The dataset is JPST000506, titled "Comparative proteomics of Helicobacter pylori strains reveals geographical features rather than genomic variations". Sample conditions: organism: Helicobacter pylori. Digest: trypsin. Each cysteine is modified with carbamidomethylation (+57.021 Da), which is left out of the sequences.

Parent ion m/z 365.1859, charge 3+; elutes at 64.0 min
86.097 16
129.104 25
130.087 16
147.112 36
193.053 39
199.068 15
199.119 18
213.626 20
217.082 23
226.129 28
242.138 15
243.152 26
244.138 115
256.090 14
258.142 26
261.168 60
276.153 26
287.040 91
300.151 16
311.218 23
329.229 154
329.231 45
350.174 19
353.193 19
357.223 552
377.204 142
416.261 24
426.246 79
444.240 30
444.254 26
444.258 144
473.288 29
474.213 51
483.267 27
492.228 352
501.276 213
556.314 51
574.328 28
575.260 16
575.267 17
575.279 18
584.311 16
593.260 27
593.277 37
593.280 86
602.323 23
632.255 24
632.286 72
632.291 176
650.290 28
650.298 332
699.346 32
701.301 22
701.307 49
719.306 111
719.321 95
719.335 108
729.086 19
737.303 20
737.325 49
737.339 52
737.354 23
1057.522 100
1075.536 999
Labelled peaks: 147.112 (y1), 276.153 (y2), 377.204 (y3), 492.228 (y4), 593.277 (y5), 650.298 (y6), 737.325 (y7), 244.138 (b2), 357.223 (b3), 444.258 (b4), 501.276 (b5), 602.323 (b6), 130.087 (y1-NH3), 258.142 (y2-H2O), 474.213 (y4-H2O), 575.267 (y5-H2O), 632.291 (y6-H2O), 719.321 (y7-H2O), 226.129 (b2-H2O), 426.246 (b4-H2O), 213.626 (b4-H2O++), 483.267 (b5-H2O), 242.138 (b5-H2O++), 584.311 (b6-H2O), 699.346 (b7-H2O), 350.174 (b7-H2O++), 329.229 (a3), 416.261 (a4), 574.328 (a6), 199.068 (internal-TD-H2O), 217.082 (internal-TD), 86.097 (L/I immonium)
Interpretation: RSISGTDTEK 99%
Modified residues: none
Calculated mass: 1092.5411 Da
Bond coverage: 8 of 9
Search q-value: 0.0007